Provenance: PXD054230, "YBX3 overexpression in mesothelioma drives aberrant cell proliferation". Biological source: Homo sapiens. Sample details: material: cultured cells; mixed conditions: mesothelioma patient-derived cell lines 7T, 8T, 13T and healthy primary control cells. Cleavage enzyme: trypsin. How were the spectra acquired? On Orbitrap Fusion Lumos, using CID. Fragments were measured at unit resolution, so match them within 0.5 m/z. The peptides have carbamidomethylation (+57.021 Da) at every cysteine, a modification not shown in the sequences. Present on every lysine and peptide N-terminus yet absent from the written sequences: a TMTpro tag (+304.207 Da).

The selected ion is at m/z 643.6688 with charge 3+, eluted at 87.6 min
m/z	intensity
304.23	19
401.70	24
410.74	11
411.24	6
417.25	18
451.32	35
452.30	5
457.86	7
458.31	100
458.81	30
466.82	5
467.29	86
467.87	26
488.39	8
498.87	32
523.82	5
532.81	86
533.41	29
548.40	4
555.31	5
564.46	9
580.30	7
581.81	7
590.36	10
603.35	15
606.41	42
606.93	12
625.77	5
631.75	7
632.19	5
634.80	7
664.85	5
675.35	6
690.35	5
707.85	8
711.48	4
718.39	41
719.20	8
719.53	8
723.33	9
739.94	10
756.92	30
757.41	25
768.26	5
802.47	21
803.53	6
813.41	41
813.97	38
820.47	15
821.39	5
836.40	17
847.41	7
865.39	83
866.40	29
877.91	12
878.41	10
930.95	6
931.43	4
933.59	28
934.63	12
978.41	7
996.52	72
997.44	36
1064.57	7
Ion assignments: 304.23 (y2) | 417.25 (y3) | 488.39 (y4) | 603.35 (y5) | 718.39 (y6) | 865.39 (y7) | 996.52 (y8) | 498.87 (y8(2+)) | 555.31 (y9(2+)) | 590.36 (b3) | 820.47 (b5) | 410.74 (b5(2+)) | 933.59 (b6) | 1064.57 (b7) | 532.81 (b7(2+)) | 756.92 (b11(2+)) | 813.41 (b12(2+)) | 877.91 (b13(2+)) | 847.41 (y7-H2O) | 978.41 (y8-H2O) | 802.47 (b5-H2O) | 523.82 (b7-H2O(2+)) | 719.20 (y6 13C) | 803.53 (b5-H2O 13C) | 821.39 (b5 13C) | 866.40 (y7 13C) | 934.63 (b6 13C) | 997.44 (y8 13C)
Interpretation: ALTETIMFDDAIER - 99%
Modifications: only the fixed ones; Chemical formula: C78[13C]7H138N18[15N]2O28S; Monoisotopic mass: 1927.9886 Da; Mass error: -2.1 ppm; Matched intensity: 52%; Cleavages seen: 10 of 13; Residues the ladder does not order: A1-T3, E4-T5